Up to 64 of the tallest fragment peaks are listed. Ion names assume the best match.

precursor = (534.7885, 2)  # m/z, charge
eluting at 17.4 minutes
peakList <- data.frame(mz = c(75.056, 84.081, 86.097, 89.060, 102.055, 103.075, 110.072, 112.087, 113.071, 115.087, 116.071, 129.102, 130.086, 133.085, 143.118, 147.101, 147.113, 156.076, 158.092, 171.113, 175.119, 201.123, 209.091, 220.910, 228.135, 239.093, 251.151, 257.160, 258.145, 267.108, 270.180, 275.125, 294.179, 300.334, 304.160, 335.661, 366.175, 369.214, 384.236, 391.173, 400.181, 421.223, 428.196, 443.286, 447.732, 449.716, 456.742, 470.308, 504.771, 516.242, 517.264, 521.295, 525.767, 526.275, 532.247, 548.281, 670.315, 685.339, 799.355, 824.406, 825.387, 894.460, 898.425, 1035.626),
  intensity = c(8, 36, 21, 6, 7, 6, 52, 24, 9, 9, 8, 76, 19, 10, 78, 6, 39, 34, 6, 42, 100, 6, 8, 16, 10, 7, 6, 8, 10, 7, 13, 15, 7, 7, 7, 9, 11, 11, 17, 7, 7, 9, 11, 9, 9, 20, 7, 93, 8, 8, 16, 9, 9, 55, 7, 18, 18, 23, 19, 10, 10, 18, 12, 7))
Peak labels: [(175.119, "y1"), (304.160, "y2"), (548.281, "y4"), (685.339, "y5"), (421.223, "y6(2+)"), (228.135, "b2"), (384.236, "b3"), (521.295, "b4"), (894.460, "b7"), (447.732, "b7(2+)"), (158.092, "y1-17"), (824.406, "y6-17"), (526.275, "precursor-17(2+)"), (102.055, "E immonium"), (110.072, "H immonium"), (112.087, "R-17 immonium")]
Possible sequences:
  VQRHPFER 0.98
Theoretical neutral mass: 1067.5625 Da
Cleavages seen: 5 of 7
Protein: Clustered mitochondria protein homolog (CLUH, O75153)
Observed mass: 1067.562 Da

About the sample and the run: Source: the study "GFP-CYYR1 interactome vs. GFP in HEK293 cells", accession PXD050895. The sample comes from Homo sapiens. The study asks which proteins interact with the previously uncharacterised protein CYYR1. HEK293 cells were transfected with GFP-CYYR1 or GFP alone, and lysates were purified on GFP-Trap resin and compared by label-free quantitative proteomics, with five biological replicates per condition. Recorded for this sample: strain: HEK293; material: cell lysate; extract: GFP-Trap affinity pull-down. Proteins were digested with trypsin. Spectra were recorded on Q Exactive HF-X using HCD fragmentation.